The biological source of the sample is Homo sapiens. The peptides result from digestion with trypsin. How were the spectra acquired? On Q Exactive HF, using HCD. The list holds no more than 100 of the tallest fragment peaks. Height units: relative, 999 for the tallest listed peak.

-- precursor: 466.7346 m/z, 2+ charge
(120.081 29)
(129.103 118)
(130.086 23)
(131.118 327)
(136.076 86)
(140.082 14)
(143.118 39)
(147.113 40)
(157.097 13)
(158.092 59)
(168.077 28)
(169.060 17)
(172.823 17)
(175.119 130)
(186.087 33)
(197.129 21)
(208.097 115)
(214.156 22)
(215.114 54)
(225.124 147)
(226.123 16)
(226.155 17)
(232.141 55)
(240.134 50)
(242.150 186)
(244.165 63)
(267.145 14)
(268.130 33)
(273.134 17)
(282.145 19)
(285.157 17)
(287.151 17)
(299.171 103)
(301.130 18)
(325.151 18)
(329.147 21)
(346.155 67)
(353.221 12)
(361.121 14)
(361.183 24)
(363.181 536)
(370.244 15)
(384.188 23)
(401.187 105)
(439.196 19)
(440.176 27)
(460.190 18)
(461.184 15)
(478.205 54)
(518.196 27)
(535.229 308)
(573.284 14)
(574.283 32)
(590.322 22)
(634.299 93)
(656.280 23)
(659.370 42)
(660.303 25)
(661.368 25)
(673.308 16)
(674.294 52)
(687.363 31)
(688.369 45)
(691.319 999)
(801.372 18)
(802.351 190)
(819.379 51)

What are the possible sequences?
LQGVGDMGR
Probability: 0.99

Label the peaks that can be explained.
int. GV-28 (129.103); int. GV (157.097); y1-17 (158.092); y1 (175.119); int. QG (186.087); a2 (214.156); y2-17 (215.114); b2-17 (225.124); y2 (232.141); b2 (242.150); b3-17 (282.145); int. QGV (285.157); b3 (299.171); int. GVGD (329.147); y3-17 (346.155); y3 (363.181); y8-18^2+ (401.187); y4-17 (461.184); y4 (478.205); y5 (535.229); y6 (634.299); y7-18 (673.308); y7-17 (674.294); y7 (691.319); y8-18 (801.372); y8-17 (802.351); y8 (819.379)

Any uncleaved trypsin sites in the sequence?
Zero missed sites.

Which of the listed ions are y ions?
y1, y2, y3, y4, y5, y6, y7 and y8.

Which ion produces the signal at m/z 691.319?
m/z 691.319 is due to y7, that is, the last 7 residues (GVGDMGR), charge 1+.

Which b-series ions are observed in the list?
b2 and b3.